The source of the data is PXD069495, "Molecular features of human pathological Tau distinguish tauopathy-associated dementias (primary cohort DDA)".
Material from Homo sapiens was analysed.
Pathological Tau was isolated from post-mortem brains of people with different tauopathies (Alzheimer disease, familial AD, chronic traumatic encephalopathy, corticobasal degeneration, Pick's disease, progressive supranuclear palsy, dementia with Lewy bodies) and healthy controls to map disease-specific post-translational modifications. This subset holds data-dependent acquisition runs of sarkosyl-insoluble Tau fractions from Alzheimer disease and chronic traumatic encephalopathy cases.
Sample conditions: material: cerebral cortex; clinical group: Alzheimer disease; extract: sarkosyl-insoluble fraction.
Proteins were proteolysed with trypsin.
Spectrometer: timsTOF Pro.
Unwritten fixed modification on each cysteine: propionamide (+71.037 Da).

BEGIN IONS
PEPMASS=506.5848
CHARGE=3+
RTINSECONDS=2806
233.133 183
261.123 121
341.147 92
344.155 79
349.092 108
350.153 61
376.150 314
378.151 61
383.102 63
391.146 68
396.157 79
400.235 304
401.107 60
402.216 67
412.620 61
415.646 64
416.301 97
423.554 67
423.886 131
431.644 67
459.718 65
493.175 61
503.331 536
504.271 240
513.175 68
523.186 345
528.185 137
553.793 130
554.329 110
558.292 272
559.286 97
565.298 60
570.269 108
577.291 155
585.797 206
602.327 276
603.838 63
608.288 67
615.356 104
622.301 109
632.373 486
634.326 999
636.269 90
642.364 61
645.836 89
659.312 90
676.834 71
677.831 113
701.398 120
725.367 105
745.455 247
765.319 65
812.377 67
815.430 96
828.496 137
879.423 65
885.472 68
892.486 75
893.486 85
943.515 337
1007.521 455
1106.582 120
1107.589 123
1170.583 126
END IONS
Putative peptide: YSPYDM[Oxidation]LESIRK (confidence 0.99)
Error: +6.2 ppm | Explained intensity: 61% | Bonds covered: 9 of 11 | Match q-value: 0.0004 | Precursor neutral mass: 1516.733 Da
Fragment ions:
376.15: internal PYD
416.30: y3
503.33: y4
504.27: y8^2
523.19: internal PYDM[Oxidation]
553.79: y9-64^2
577.29: y9-17^2
585.80: y9^2
602.33: y10-64^2
615.36: y5-17
632.37: y5
634.33: y10^2
636.27: internal PYDM[Oxidation]L
645.84: y11-64^2
677.83: y11^2
745.46: y6
828.50: y7-64
892.49: y7
893.49: y7 iso1
943.52: y8-64
1007.52: y8
1106.58: y9-64
1107.59: y9-64 iso1
1170.58: y9